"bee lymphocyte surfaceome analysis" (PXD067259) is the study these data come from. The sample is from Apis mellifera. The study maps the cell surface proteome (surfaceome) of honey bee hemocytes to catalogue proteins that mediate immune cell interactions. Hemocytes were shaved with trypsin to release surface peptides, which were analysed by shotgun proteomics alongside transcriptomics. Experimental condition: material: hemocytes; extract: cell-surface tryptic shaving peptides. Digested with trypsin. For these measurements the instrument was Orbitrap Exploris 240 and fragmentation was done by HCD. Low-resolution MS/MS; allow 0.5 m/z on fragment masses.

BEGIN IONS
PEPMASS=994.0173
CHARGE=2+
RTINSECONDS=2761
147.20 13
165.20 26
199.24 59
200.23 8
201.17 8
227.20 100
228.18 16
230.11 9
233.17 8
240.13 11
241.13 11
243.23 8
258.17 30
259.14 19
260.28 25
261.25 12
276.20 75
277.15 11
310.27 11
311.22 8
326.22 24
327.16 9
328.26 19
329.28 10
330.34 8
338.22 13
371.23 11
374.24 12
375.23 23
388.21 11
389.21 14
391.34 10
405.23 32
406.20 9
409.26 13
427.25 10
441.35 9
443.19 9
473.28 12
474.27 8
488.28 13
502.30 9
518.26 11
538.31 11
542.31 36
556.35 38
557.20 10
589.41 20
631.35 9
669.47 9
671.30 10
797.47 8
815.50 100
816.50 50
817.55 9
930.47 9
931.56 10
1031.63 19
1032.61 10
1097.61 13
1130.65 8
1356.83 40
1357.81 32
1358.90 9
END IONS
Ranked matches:
  LLFQEPEVTDPETIDLK [firm, 99%]
PTMs: none
Elemental formula: C90H143N19O31
Calculated monoisotopic mass: 1986.0197 Da
Mass error: +0.2 ppm
Cleavages seen: 13 of 16
Protein match: Flap endonuclease 1 (412308, A0A7M7GM28)
Location: 281-297
Species: Apis mellifera
Fragment assignments:
y1: 147.20
y2: 260.28
y3: 375.23
y4: 488.28
y5: 589.41
y7: 815.50
y8: 930.47
y9: 1031.63
y10: 1130.65
y12: 1356.83
b2: 227.20
b3: 374.24
b4: 502.30
b5: 631.35
y2-NH3: 243.23
y7-H2O: 797.47
a2: 199.24
y7 13C: 816.50
y9 13C: 1032.61
y12 13C: 1357.81